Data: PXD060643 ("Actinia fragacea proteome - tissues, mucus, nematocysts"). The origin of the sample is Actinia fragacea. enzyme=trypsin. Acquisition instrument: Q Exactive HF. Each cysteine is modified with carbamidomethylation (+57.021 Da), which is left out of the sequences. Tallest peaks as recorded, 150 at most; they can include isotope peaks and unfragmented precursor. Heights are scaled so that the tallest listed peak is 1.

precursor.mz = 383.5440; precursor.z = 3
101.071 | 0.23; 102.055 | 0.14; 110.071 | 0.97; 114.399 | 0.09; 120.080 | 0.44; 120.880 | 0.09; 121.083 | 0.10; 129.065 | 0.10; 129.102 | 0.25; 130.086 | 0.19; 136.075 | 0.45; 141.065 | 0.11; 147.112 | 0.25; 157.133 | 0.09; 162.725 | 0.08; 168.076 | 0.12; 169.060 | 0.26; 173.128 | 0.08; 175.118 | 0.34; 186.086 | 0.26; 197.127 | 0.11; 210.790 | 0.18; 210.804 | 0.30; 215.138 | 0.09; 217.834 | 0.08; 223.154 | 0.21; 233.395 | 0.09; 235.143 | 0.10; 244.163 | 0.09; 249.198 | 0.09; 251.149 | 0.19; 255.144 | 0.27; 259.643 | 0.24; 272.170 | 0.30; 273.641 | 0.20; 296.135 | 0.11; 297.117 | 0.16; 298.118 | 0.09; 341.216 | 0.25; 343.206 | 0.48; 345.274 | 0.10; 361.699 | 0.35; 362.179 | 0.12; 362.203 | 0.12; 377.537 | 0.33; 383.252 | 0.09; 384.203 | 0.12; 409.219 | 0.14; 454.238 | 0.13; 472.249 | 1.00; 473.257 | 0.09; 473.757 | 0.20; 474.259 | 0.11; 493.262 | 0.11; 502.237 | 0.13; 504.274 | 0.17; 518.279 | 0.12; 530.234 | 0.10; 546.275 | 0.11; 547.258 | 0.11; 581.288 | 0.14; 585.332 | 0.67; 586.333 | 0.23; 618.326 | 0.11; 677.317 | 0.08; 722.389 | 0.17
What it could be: {"QGQLHIEAPR": "99%"}
PTMs: none; Molecular formula: C49H81N17O15; Theoretical neutral mass: 1147.6098 Da; Error: +0.3 ppm; Bond coverage: 7 of 9; Residues whose order the peaks leave open: Q1-G2, Q3-L4
Fragment matches: 472.25 -> y4, 110.07 -> imm(H), 585.33 -> y5, 343.21 -> y3, 361.70 -> y6++, 175.12 -> y1, 377.54 -> p-H2O+++, 272.17 -> y2, 255.14 -> y2-NH3, 169.06 -> b2-NH3, 186.09 -> b2, 586.33 -> y5 M+1, 101.07 -> a1, 223.15 -> int(LH-CO), 273.64 -> b5-H2O++, 473.76 -> y8-NH3++, 251.15 -> int(LH), 722.39 -> y6, 297.12 -> b3-NH3, 102.06 -> imm(E), 409.22 -> b4-H2O, 454.24 -> y4-H2O, 168.08 -> b2-H2O, 362.20 -> y6++ M+1, 546.28 -> b5-H2O, 547.26 -> b5-NH3, 296.14 -> b3-H2O, 474.26 -> y8-NH3++ M+1